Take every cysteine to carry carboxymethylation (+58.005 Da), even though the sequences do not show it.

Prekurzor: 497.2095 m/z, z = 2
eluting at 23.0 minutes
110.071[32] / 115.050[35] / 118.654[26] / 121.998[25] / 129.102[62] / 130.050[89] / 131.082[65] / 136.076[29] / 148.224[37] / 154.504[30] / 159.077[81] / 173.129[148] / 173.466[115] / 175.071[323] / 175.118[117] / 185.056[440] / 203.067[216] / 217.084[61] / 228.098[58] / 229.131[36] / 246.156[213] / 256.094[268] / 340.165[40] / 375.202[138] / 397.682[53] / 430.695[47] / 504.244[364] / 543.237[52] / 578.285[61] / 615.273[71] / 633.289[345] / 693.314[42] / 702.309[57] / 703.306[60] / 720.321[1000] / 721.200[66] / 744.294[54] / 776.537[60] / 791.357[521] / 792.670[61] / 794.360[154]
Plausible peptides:
  DSASEEEAR (very strong)
Formula: C37H60N12O20; Share of listed intensity explained: 77%; Backbone bonds with an ion: 7 of 8; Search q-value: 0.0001; Taxon: Homo sapiens; Residues whose order the peaks leave open: D1-S2
Assigned peaks: 131.082 -> SA-CO internal, 159.077 -> SA internal, 175.071 -> a2, 175.118 -> y1, 185.056 -> b2-H2O, 203.067 -> b2, 217.084 -> SE internal, 229.131 -> y2-NH3, 246.156 -> y2, 256.094 -> b3-H2O, 375.202 -> y3, 430.695 -> y8-H2O++, 504.244 -> y4, 615.273 -> y5-H2O, 633.289 -> y5, 702.309 -> y6-H2O, 703.306 -> y6-NH3, 720.321 -> y6, 791.357 -> y7

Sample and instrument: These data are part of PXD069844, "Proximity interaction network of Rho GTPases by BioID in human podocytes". The sample derives from Homo sapiens. The protein sample was treated with trypsin for digestion. Mass spectrometer: Orbitrap Fusion.